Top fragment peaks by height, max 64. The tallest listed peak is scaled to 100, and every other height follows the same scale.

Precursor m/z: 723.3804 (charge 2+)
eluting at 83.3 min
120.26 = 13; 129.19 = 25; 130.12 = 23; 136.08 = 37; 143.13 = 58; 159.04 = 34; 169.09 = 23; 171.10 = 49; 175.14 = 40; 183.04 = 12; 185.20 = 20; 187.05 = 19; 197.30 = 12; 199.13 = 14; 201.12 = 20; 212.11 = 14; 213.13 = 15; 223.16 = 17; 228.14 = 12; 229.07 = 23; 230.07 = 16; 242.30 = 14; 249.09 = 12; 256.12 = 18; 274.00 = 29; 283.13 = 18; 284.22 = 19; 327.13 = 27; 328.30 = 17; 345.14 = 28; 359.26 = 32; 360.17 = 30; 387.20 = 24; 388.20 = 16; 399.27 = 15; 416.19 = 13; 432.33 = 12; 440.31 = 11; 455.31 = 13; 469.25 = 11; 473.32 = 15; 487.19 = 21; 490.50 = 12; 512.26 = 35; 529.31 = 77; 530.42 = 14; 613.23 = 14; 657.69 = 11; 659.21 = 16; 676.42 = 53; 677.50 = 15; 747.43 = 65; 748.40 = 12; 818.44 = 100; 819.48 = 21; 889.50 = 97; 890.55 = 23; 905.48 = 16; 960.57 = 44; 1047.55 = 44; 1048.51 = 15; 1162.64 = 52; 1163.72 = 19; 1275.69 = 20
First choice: AVIDSAAAAFPAWR
ID confidence: confident, 99%
Close rivals: none found
Error: -0.0 ppm
Share of listed intensity explained: 57%
Bonds covered: 11 of 13
Organism: Mycolicibacterium smegmatis
Peaks accounted for:
120.26 = 13 = immonium F; 129.19 = 25 = unknown; 130.12 = 23 = unknown; 136.08 = 37 = unknown; 143.13 = 58 = a2+; 159.04 = 34 = immonium W; 169.09 = 23 = unknown; 171.10 = 49 = b2+; 175.14 = 40 = y1+; 183.04 = 12 = unknown; 185.20 = 20 = unknown; 187.05 = 19 = unknown; 197.30 = 12 = unknown; 199.13 = 14 = unknown; 201.12 = 20 = unknown; 212.11 = 14 = unknown; 213.13 = 15 = unknown; 223.16 = 17 = unknown; 228.14 = 12 = unknown; 229.07 = 23 = unknown; 230.07 = 16 = unknown; 242.30 = 14 = unknown; 249.09 = 12 = unknown; 256.12 = 18 = unknown; 274.00 = 29 = unknown; 283.13 = 18 = unknown; 284.22 = 19 = b3+; 327.13 = 27 = unknown; 328.30 = 17 = unknown; 345.14 = 28 = unknown; 359.26 = 32 = unknown; 360.17 = 30 = unknown; 387.20 = 24 = unknown; 388.20 = 16 = unknown; 399.27 = 15 = b4+; 416.19 = 13 = unknown; 432.33 = 12 = y3+; 440.31 = 11 = unknown; 455.31 = 13 = unknown; 469.25 = 11 = unknown; 473.32 = 15 = unknown; 487.19 = 21 = unknown; 490.50 = 12 = unknown; 512.26 = 35 = y4-NH3+; 529.31 = 77 = y4+; 530.42 = 14 = y4+ 13C; 613.23 = 14 = unknown; 657.69 = 11 = unknown; 659.21 = 16 = unknown; 676.42 = 53 = y5+; 677.50 = 15 = y5+ 13C; 747.43 = 65 = y6+; 748.40 = 12 = y6+ 13C; 818.44 = 100 = y7+; 819.48 = 21 = y7+ 13C; 889.50 = 97 = y8+; 890.55 = 23 = y8+ 13C; 905.48 = 16 = unknown; 960.57 = 44 = y9+; 1047.55 = 44 = y10+; 1048.51 = 15 = y10+ 13C; 1162.64 = 52 = y11+; 1163.72 = 19 = y11+ 13C; 1275.69 = 20 = y12+

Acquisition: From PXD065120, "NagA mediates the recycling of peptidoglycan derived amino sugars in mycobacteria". The origin of the sample is Mycolicibacterium smegmatis. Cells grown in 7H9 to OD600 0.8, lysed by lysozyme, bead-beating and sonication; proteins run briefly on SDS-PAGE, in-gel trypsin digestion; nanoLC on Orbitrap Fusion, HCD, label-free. Recorded for this sample: material: whole cells; medium: Middlebrook 7H9; time: mid-exponential phase (OD600 0.8); genotype: wild type. Proteolytic enzyme: trypsin. Spectra were acquired on Orbitrap Fusion. Low-resolution MS/MS; allow 0.5 m/z on fragment masses.